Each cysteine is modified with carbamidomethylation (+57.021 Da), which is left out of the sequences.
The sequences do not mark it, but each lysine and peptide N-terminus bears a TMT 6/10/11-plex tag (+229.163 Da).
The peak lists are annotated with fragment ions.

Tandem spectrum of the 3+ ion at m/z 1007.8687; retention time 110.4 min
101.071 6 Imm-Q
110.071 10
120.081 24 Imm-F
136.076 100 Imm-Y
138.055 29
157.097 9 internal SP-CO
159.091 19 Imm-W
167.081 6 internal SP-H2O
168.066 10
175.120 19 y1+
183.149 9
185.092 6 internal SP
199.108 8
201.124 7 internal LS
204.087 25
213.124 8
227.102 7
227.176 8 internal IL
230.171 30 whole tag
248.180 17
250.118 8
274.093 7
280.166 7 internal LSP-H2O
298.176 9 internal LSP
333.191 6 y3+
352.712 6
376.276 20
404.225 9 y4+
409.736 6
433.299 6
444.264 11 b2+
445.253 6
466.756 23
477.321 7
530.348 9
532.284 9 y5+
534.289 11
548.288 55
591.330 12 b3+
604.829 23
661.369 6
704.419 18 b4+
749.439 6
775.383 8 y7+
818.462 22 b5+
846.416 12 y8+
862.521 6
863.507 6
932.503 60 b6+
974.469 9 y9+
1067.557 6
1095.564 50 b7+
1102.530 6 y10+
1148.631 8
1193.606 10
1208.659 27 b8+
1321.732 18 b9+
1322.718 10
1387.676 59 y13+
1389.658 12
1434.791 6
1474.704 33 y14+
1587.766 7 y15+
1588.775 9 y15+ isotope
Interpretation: VDFLNNYILLLSPSTQQAGWQASAR
ID confidence: secure
Chemical formula: C134[13C]4H214N35[15N]O40
Calculated monoisotopic mass: 3020.5923 Da
Precursor mass error: -2.6 ppm
Backbone bonds with an ion: 19 of 24
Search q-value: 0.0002
Protein: Apolipoprotein B (APOB, A0A8I3S4D1)
Location: 3063-3087
Taxon: Canis lupus
Observed mass: 3020.584 Da

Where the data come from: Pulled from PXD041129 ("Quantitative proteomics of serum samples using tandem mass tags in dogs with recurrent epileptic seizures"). The material is from Canis lupus. The sample: material: serum. The sample was digested using trypsin. Run on Q Exactive.